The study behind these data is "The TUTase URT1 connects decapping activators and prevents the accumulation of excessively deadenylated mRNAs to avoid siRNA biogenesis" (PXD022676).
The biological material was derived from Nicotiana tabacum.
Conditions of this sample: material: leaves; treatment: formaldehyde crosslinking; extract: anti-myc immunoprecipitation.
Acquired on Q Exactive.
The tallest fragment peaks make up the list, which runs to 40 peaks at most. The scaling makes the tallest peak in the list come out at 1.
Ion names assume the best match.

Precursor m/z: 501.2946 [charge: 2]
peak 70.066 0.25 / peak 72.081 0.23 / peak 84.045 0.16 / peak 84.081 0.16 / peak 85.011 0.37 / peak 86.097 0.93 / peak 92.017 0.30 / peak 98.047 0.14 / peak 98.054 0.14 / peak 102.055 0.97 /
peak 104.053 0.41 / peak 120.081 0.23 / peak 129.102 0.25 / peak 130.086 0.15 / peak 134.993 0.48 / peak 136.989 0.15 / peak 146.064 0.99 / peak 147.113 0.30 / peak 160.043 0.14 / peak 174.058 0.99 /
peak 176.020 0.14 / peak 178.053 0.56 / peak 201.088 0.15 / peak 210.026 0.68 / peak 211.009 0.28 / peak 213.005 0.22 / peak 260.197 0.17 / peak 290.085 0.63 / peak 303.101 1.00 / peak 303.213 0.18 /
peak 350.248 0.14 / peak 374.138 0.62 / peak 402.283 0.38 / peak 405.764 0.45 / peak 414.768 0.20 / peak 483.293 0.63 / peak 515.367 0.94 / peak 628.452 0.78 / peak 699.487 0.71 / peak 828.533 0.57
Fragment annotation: 147.11 is y1, 303.21 is y2, 402.28 is y3, 515.37 is y4, 628.45 is y5, 699.49 is y6, 350.25 is y6++, 828.53 is y7, 414.77 is y7++, 174.06 is b1, 303.10 is b2, 374.14 is b3, 129.10 is y1-H2O, 130.09 is y1-NH3, 405.76 is y7-H2O++, 146.06 is a1, 201.09 is EA internal, 72.08 is immonium V, 84.05 is immonium E-H2O, 84.08 is immonium K-NH3, 86.10 is immonium L/I, 102.06 is immonium E, 104.05 is immonium M
Putative peptide: [+42.0106]-MEALLVRK, 0.99
Chemical formula: C44H80N12O12S; Calculated mass: 1000.5739 Da; Mass error: +0.7 ppm; Precursor neutral mass: 1000.575 Da; Order taken from the database: none